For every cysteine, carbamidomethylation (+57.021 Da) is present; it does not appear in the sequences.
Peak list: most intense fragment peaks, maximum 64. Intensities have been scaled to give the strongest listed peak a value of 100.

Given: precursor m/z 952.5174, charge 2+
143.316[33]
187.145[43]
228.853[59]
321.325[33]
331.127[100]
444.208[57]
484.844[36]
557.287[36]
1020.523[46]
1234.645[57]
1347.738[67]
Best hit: TDNLIITLEGISGSETIK (confidence 90%)
Calculated monoisotopic mass: 1903.0150 Da
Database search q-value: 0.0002
From protein: Probable very-long-chain enoyl-CoA reductase art-1 (art-1, Q9N5Y2)
Organism: Caenorhabditis elegans
Neutral mass: 1903.020 Da
Explained peaks: [(331.127, "b3"), (444.208, "b4"), (557.287, "b5"), (1020.523, "y10"), (1234.645, "y12"), (1347.738, "y13")]

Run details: The sample is from Caenorhabditis elegans. The sample: material: whole animals, neuronal proteins labelled by TurboID; genotype: pkc-1(nj3) loss of function; pan-neuronal TurboID; time: young adult; extract: streptavidin-enriched proteins, total peptides. Cleaved with trypsin. Setup: Q Exactive HF, HCD.